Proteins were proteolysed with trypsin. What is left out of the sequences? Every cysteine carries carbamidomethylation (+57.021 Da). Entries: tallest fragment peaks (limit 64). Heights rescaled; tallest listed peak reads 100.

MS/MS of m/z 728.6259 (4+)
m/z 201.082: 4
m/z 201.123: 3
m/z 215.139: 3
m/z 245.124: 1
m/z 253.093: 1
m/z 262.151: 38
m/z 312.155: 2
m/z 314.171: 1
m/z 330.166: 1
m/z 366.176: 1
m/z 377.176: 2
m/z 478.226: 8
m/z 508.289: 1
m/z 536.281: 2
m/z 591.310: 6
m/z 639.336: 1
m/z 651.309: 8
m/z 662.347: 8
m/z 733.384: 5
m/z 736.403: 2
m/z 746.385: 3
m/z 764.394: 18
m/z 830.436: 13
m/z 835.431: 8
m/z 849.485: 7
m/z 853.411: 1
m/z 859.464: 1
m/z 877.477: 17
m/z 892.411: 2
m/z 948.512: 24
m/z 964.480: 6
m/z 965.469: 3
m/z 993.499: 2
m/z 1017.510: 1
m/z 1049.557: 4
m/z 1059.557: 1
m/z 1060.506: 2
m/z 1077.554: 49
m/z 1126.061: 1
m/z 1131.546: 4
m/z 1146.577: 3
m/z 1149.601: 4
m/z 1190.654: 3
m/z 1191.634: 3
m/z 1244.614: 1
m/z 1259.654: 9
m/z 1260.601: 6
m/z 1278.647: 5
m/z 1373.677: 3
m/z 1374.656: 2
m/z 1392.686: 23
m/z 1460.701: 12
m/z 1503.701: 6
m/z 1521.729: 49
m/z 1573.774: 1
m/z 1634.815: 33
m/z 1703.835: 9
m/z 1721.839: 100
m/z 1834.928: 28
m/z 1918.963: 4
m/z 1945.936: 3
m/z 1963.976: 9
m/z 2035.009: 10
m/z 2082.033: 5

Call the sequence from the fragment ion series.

For the precursor at m/z 728.6259 in charge state 4+, the neutral mass is 2910.474 Da.

Series: y; read from: C-terminus; start: water plus a proton (19.018):
y2 262.151: +243.133 = possibly D + K, or R + S (order not shown)
y3 377.176: +115.025 = D
y4 478.226: +101.050 = T
y5 591.310: +113.084 = L/I
y6 662.347: +71.037 = A
y7 733.384: +71.037 = A
y8 830.436: +97.052 = P
y9 993.499: +163.063 = Y
y10 1149.601: +156.102 = R
y11 1278.647: +129.046 = E
y12 1392.686: +114.039 = N
y13 1521.729: +129.043 = E
y14 1634.815: +113.086 = L/I
y15 1721.839: +87.024 = S
y16 1834.928: +113.089 = L/I
y17 1963.976: +129.048 = E
y18 2035.009: +71.033 = A
From the final y ion to the full peptide (MH+): 876.47 = a gap that this step does not resolve

b-ion series, N-terminus onward, starting at 1.007 (a proton):
b? 536.281: +535.274 = a gap that this step does not resolve
b? 651.309: +115.028 = D
b? 764.394: +113.085 = L/I
b? 877.477: +113.083 = L/I
b? 948.512: +71.035 = A
b? 1077.554: +129.042 = E
b? 2082.033: +1004.479 = a gap that this step does not resolve

So far the sequence reads [535.274]DLLAELSLENERYPAALTD[243.133], with masses in place of the unread parts. Mass does not tell L from I, so L stands for either.

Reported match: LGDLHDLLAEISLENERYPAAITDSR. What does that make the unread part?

535.274: LGDLH, 535.275 by calculation
243.133: SR, 243.133 by calculation
Whole peptide: calculated 2910.472 Da, measured 2910.474.

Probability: 99%
Annotation:
| m/z | ion |
|---|---|
| 201.12 | int(IS) |
| 215.14 | int(IT) |
| 245.12 | y2-NH3 |
| 253.09 | int(HD) |
| 262.15 | y2 |
| 312.16 | int(EIS-H2O) |
| 314.17 | int(LAE) |
| 330.17 | int(EIS) |
| 366.18 | int(DLH) |
| 377.18 | y3 |
| 478.23 | y4 |
| 508.29 | a5 |
| 536.28 | b5 |
| 591.31 | y5 |
| 639.34 | b12++ |
| 651.31 | b6 |
| 662.35 | y6 |
| 733.38 | y7 |
| 736.40 | a7 |
| 746.39 | b7-H2O |
| 764.39 | b7 |
| 830.44 | y8 |
| 849.49 | a8 |
| 859.46 | b8-H2O |
| 877.48 | b8 |
| 948.51 | b9 |
| 993.50 | y9 |
| 1049.56 | a10 |
| 1077.55 | b10 |
| 1149.60 | y10 |
| 1259.65 | b12-H2O |
| 1278.65 | y11 |
| 1392.69 | y12 |
| 1521.73 | y13 |
| 1634.82 | y14 |
| 1703.84 | y15-H2O |
| 1721.84 | y15 |
| 1834.93 | y16 |
| 1963.98 | y17 |
| 2035.01 | y18 |
| 2082.03 | b18 |